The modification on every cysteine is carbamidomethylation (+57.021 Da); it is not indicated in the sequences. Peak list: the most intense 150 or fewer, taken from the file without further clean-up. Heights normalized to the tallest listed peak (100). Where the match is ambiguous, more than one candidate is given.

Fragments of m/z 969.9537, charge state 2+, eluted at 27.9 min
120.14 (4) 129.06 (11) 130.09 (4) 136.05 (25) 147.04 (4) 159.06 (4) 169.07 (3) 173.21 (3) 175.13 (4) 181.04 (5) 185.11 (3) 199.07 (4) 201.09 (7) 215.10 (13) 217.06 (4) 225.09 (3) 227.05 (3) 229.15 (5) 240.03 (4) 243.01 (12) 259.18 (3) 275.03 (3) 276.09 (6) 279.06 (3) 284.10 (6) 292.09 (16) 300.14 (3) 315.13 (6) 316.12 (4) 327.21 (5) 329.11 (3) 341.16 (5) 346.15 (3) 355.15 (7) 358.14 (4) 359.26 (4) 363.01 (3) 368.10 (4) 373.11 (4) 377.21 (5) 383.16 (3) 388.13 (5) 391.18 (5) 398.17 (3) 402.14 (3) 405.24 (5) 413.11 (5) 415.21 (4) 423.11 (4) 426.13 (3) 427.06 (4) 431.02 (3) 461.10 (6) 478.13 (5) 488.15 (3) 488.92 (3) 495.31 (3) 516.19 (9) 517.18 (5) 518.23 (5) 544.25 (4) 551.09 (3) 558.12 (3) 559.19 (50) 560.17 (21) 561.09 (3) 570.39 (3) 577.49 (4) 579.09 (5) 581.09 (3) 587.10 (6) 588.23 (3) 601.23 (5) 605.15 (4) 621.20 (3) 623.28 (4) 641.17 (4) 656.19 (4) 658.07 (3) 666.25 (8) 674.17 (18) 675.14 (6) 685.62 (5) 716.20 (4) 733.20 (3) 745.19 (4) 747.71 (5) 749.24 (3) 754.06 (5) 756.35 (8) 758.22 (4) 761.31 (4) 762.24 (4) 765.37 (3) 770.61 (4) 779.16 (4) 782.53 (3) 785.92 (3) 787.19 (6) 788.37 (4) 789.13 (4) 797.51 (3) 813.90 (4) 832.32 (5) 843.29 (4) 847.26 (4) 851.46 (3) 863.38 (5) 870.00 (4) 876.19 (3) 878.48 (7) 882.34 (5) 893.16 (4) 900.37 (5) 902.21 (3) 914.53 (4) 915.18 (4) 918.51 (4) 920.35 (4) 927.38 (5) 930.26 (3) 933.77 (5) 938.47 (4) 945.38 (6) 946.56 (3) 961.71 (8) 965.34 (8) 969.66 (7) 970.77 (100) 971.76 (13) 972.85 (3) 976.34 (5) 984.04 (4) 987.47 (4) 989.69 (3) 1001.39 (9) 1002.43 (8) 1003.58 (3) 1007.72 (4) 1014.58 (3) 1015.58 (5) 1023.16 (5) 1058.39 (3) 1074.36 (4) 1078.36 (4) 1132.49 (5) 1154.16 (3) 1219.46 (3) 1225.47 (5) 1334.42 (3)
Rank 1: ELYQADSMTLLDPADEK
Match confidence: almost certain
Mods: none
Cleavages seen: 12 of 16
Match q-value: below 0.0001
Protein's organism: Drosophila melanogaster
Stretches of unproven order: E1-L2, Y3-A5, P13-A14
Fragment ions:
* 129.06 = y1-H2O
* 136.05 = Y immonium
* 147.04 = y1
* 215.10 = a2
* 225.09 = b2-H2O
* 243.01 = b2
* 276.09 = y2
* 373.11 = y3-H2O
* 388.13 = b3-H2O
* 391.18 = y3
* 516.19 = b4-H2O
* 559.19 = y5
* 560.17 = y5 isotope
* 587.10 = b5-H2O
* 605.15 = b5
* 656.19 = y6-H2O
* 674.17 = y6
* 675.14 = y6 isotope
* 779.16 = a7
* 787.19 = y7
* 788.37 = y7 isotope
* 882.34 = y8-H2O
* 900.37 = y8
* 920.35 = b8-H2O
* 1001.39 = y9
* 1132.49 = y10
* 1219.46 = y11
* 1334.42 = y12

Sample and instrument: Species in the dataset: Drosophila melanogaster and Homo sapiens. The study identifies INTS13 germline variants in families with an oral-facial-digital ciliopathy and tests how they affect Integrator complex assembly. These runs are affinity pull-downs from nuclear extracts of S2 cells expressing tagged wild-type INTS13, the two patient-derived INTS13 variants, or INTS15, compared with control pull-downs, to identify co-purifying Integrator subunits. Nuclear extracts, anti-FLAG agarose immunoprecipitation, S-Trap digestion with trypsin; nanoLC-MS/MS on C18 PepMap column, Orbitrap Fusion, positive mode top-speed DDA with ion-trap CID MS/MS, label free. Recorded for this sample: strain: S2. Proteolysis: trypsin. The mass spectrometer was Orbitrap Fusion. MS2 resolution: low (0.5 m/z tolerance).